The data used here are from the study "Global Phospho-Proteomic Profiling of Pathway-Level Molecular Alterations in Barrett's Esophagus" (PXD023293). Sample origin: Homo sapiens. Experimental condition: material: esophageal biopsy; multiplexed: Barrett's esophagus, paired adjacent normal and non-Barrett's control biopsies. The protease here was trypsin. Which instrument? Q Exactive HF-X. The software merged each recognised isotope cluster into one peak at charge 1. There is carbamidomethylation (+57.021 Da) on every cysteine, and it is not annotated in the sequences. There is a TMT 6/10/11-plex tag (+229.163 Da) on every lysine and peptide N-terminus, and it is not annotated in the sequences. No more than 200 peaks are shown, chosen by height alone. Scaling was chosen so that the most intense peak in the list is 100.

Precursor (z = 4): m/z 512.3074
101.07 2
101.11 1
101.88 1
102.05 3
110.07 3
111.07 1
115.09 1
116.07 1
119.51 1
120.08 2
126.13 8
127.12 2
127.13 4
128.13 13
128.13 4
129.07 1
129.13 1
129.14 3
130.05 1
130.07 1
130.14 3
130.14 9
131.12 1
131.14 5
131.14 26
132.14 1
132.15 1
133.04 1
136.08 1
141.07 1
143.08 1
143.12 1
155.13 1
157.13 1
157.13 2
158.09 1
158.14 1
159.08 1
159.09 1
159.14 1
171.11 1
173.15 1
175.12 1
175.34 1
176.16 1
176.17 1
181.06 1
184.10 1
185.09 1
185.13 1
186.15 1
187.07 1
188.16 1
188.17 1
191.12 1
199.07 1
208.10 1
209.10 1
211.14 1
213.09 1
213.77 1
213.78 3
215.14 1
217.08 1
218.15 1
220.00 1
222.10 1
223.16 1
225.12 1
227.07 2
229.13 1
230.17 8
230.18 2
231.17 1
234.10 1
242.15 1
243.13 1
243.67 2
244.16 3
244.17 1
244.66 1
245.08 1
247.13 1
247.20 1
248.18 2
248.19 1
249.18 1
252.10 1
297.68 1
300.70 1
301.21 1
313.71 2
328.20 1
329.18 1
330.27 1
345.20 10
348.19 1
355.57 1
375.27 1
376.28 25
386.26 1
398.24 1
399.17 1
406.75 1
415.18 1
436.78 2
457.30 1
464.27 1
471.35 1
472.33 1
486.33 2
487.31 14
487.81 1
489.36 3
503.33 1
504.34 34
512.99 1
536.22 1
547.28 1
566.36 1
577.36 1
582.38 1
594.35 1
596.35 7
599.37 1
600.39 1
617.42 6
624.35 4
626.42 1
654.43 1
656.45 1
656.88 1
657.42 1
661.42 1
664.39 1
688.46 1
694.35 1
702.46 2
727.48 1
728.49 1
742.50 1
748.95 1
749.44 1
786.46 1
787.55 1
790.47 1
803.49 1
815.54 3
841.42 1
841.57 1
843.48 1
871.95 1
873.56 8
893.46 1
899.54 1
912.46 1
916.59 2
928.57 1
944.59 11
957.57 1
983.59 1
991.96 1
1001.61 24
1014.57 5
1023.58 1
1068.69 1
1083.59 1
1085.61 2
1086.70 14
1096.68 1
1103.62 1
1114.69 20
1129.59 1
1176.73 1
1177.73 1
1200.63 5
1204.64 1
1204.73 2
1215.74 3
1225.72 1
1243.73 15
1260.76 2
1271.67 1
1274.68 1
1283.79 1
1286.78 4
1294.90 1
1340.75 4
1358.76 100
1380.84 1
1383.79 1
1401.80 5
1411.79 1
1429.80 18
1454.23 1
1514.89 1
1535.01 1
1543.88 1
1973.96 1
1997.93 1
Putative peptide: N[+0.9840]KLEGLEDALQK
How sure: confident, 99%
Explained intensity: 80% | Bond coverage: 11 of 11 | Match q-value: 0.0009 | Measured neutral mass: 2045.200 Da
Assignments:
m/z 101.07: immonium Q
m/z 102.05: immonium E
m/z 126.13: reporter ion
m/z 127.12: reporter ion
m/z 127.13: reporter ion
m/z 128.13: reporter ion
m/z 128.13: reporter ion
m/z 129.13: reporter ion
m/z 129.14: reporter ion
m/z 130.14: reporter ion
m/z 130.14: reporter ion
m/z 131.14: reporter ion
m/z 131.14: reporter ion
m/z 132.14: reporter ion 13C
m/z 132.15: reporter ion 13C
m/z 143.12: int. GL-CO
m/z 157.13: int. AL-CO
m/z 158.14: int. AL-CO 13C
m/z 159.08: int. EG-CO
m/z 171.11: int. GL
m/z 185.13: int. AL
m/z 187.07: int. EG
m/z 215.14: int. LE-CO
m/z 217.08: int. ED-CO
m/z 225.12: int. LE-H2O
m/z 227.07: int. ED-H2O
m/z 230.17: intact tag
m/z 231.17: intact tag 13C
m/z 242.15: int. LQ
m/z 243.13: int. LE
m/z 244.16: y2-NH3++
m/z 244.66: y2-NH3++ 13C
m/z 245.08: int. ED
m/z 300.70: y3-NH3++
m/z 345.20: b1
m/z 376.28: y1
m/z 415.18: int. GLED
m/z 471.35: int. KL
m/z 486.33: y2-H2O
m/z 487.31: y2-NH3
m/z 504.34: y2
m/z 600.39: y3-NH3
m/z 617.42: y3
m/z 657.42: int. KLEG
m/z 688.46: y4
m/z 702.46: b2
m/z 786.46: y5-NH3
m/z 787.55: a3
m/z 803.49: y5
m/z 815.54: b3
m/z 916.59: a4
m/z 944.59: b4
m/z 983.59: b5-H2O
m/z 1001.61: b5
m/z 1085.61: y8-NH3
m/z 1086.70: a6
m/z 1096.68: b6-H2O
m/z 1114.69: b6
m/z 1215.74: a7
m/z 1225.72: b7-H2O
m/z 1243.73: b7
m/z 1340.75: b8-H2O
m/z 1358.76: b8
m/z 1401.80: a9
m/z 1411.79: b9-H2O
m/z 1429.80: b9